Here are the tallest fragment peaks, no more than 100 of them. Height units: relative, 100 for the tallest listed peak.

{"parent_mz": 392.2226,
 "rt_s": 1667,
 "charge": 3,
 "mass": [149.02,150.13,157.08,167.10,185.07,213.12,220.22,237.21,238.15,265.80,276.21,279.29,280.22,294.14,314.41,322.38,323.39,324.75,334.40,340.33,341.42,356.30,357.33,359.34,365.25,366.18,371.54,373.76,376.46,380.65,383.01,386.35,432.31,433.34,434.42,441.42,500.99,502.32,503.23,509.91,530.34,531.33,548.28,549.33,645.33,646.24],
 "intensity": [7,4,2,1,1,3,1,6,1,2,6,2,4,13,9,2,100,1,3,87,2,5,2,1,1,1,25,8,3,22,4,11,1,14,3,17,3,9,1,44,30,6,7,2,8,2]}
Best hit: GVHVHPDGK(tmt) (high)
Precursor mass error: +0.2 ppm
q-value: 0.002
Protein's organism: Paratrimastix pyriformis
Neutral mass: 1173.646 Da
Order taken from the database: G1-V2, V4-H5, G8-K9
Peaks accounted for: y2 = 433.34 | y3 = 548.28 | y4 = 645.33 | y4(2+) = 323.39 | y6(2+) = 441.42 | y7(2+) = 509.91 | y7(3+) = 340.33 | b2 = 157.08 | b3 = 294.14 | b7(2+) = 371.54 | b3-18 = 276.21 | a5 = 502.32 | b6(2+) or y4-18(2+) = 314.41 | b5 or y3-18 = 530.34 | parent-18(3+) = 386.35 | y2 isotope = 434.42 | y3 isotope = 549.33 | y4 isotope = 646.24

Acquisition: organism=Paratrimastix pyriformis. Experimental condition: material: cells; tmt channels: differential centrifugation subcellular fractions (LOPIT). Digested with trypsin. The measurements used Orbitrap Fusion as the mass spectrometer and CID for fragmentation. Fragment m/z values are accurate only to about 0.5.